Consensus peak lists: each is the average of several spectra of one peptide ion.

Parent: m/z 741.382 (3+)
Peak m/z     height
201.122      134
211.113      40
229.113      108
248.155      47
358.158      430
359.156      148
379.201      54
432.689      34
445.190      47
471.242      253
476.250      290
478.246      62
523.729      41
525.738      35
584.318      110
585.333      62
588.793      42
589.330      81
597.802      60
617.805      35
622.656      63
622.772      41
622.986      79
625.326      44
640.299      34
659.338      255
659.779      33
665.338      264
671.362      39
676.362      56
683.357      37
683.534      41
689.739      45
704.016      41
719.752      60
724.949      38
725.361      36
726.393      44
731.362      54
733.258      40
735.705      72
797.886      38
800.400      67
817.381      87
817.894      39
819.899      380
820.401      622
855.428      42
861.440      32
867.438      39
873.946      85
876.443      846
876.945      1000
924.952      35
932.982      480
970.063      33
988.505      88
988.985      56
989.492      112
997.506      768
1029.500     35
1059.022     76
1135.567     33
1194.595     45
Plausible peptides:
* DIEILC[+57.0215]QRPELEHLPMTK - 99%
Modifications: carbamidomethylation on C6
Molecular formula: C96H160N26O30S2
Intensity explained: 81%
Fragment assignments: 248.16 = y2; 379.20 = y3; 476.25 = y4; 589.33 = y5; 726.39 = y6; 855.43 = y7; 1194.60 = y10; 597.80 = y10^2+; 819.90 = y13^2+; 876.44 = y14^2+; 932.98 = y15^2+; 997.51 = y16^2+; 665.34 = y16^3+; 229.11 = b2; 358.16 = b3; 471.24 = b4; 584.32 = b5; 817.38 = b13^2+; 873.95 = b14^2+; 588.79 = y10-18^2+; 731.36 = y12-17^2+; 867.44 = y14-18^2+; 988.51 = y16-18^2+; 988.99 = y16-17^2+; 1029.50 = b17-18^2+; 201.12 = a2; 735.71 = prec-17^3+; 445.19 = int C[+57.0215]QR; 359.16 = b3 iso1; 817.89 = b13^2+ iso1; 820.40 = y13^2+ iso1; 876.95 = y14^2+ iso1; 989.49 = y16-17^2+ iso1

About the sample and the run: Species sampled: Zea mays. Fragmentation: CID.